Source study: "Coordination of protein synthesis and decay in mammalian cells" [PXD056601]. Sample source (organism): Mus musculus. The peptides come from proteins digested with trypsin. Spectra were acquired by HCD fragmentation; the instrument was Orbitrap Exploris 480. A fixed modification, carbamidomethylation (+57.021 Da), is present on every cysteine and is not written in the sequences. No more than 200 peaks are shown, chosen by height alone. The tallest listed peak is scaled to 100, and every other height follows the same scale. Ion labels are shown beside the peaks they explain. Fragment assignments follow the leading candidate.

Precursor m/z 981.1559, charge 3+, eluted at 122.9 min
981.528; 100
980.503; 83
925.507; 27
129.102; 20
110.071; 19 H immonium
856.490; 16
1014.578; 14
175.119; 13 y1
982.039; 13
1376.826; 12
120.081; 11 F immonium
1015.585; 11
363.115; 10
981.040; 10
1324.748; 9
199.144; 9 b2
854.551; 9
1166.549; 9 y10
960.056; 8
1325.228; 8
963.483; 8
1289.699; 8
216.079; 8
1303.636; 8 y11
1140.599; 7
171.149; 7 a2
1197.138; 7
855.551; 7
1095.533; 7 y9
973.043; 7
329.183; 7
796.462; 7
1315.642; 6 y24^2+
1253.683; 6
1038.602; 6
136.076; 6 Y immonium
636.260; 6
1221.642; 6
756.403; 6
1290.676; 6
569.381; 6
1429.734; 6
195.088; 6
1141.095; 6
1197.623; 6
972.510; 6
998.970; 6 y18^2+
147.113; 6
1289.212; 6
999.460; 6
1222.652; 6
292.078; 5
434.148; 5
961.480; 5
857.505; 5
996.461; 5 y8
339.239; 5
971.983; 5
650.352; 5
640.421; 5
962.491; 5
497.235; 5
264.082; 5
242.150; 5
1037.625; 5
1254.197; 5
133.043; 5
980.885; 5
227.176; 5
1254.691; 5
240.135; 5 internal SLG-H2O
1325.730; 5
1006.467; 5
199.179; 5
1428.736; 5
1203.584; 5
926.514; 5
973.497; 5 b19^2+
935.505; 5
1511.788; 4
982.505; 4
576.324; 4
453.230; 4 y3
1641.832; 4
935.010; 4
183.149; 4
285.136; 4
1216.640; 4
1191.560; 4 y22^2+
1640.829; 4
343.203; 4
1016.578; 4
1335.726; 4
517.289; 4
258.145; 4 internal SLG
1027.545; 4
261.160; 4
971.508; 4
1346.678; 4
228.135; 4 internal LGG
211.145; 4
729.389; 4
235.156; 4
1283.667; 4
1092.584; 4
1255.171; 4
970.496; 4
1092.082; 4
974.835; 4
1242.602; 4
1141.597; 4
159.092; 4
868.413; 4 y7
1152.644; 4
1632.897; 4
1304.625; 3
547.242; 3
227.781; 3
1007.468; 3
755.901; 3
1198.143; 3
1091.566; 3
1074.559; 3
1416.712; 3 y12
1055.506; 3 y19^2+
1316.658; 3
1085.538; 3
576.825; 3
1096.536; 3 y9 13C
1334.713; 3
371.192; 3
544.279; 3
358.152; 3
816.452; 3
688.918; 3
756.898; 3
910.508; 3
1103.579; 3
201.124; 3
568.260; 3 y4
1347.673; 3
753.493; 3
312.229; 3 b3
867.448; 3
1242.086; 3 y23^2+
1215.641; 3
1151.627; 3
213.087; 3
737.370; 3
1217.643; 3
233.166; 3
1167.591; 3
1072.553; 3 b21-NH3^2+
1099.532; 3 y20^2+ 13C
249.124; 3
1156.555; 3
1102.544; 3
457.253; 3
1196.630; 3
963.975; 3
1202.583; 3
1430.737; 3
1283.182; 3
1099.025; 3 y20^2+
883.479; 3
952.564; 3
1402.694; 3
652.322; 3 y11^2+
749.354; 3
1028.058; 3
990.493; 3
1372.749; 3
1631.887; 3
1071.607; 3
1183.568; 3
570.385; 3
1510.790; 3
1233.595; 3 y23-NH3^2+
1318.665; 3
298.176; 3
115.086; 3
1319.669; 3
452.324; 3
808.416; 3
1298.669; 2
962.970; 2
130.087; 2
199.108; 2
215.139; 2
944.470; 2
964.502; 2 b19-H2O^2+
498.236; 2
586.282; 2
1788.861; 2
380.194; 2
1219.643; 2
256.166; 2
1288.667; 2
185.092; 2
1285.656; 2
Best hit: VVIFTANSLGGSESYLHAVQSNVDMFR
Match confidence: 99%
PTMs: none; Mass error: +0.6 ppm; Share of listed intensity explained: 15%; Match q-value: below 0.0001; Protein: Ubiquitin-conjugating enzyme E2 variant 3 (Uevld, Q3U1V6); Organism: Mus musculus; Observed mass: 2940.446 Da; Order not fixed by the main ion series: A6-N7, G10-Y15, S21-V23, M25-F26